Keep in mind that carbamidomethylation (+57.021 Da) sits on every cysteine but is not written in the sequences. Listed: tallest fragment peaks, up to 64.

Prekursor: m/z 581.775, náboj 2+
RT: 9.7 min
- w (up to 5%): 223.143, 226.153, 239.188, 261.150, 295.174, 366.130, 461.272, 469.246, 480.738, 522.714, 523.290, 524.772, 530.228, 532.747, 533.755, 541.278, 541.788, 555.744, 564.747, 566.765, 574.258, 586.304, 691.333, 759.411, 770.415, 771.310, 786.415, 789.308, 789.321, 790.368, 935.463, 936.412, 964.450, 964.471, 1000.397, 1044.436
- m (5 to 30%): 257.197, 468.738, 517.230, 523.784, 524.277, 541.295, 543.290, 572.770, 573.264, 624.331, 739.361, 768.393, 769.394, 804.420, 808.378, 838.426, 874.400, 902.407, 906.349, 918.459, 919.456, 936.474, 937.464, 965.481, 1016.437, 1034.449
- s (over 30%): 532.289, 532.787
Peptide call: KKS(ph)DYSLNK
Probability correct: 99%
Next best: none close
Modifications: phosphorylation on S3; Formula: C47H80N13O19P; Calculated monoisotopic mass: 1161.5431 Da; Share of listed intensity explained: 55%; Bonds covered: 8 of 8; Species: Homo sapiens; Precursor neutral mass: 1161.535 Da; Order not shown by the fragments: none
Annotation:
mz,ion
461.272,y4
624.331,y5
739.361,y6
906.349,y7
1034.449,y8
257.197,b2
789.321,b6
902.407,b7
1016.437,b8
808.378,y7-H3PO4
936.474,y8-H3PO4
468.738,y8-H3PO4^2
239.188,b2-H2O
691.333,b6-H3PO4
771.310,b6-H2O
804.420,b7-H3PO4
918.459,b8-H3PO4
874.400,a7
532.787,precursor-H3PO4^2
572.770,precursor-H2O^2
573.264,precursor-NH3^2
366.130,int. DYS

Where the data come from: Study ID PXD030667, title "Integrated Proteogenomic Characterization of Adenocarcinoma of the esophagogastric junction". The specimen is from Homo sapiens. Proteolytic enzyme: trypsin. MS/MS acquired on autoflex.